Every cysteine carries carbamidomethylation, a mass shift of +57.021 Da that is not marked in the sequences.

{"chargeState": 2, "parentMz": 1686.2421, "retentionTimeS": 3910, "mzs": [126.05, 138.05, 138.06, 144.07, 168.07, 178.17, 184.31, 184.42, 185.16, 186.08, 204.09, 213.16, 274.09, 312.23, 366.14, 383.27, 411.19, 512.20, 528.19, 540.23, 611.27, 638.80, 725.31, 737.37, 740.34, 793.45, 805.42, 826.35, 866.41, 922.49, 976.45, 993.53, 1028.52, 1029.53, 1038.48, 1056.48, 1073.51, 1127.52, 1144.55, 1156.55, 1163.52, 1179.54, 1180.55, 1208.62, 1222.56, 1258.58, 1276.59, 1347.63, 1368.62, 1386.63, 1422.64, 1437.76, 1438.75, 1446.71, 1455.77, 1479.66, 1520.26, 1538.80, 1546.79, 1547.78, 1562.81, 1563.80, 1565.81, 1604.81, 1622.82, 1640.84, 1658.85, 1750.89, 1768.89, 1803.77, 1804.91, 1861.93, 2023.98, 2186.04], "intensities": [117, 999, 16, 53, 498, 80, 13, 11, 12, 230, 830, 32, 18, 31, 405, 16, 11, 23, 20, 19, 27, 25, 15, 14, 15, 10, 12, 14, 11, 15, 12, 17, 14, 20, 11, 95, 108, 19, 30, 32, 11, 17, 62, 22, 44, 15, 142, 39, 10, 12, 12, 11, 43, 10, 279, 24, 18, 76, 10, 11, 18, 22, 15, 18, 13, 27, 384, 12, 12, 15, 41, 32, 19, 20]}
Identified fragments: 138.05 is ox HexNAc fragment | 144.07 is ox HexNAc fragment | 168.07 is ox HexNAc-2H2O | 185.16 is a2 | 186.08 is ox HexNAc-H2O | 204.09 is ox HexNAc | 213.16 is b2 | 312.23 is b3 | 366.14 is ox HexHexNAc | 383.27 is b4 | 411.19 is internal PPSE | 512.20 is ox HexHexNAcFuc | 528.19 is ox Hex2HexNAc | 540.23 is internal PPSEE | 611.27 is internal PPSEEA | 793.45 is b8 | 922.49 is b9 | 976.45 is y9 | 993.53 is b10 | 1056.48 is y10-NH3 | 1073.51 is y10 | 1127.52 is y11-NH3 | 1144.55 is y11 | 1208.62 is b12 | 1455.77 is Y0 | 1658.85 is Y1 | 1804.91 is Y1+Fuc | 1861.93 is Y2 | 2023.98 is Y3 | 2186.04 is Y4
ID: VLVAPPSEEANTTK carrying about 1915 Da of N-glycan of unsettled composition, taking the precursor as the M+1 isotope peak (probable, 90%)
Measured neutral mass: 3370.470 Da

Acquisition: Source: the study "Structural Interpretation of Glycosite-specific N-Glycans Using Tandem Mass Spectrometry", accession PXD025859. Proteins were cut into peptides with trypsin. The spectra come from Orbitrap Fusion Lumos, and fragmentation was by HCD.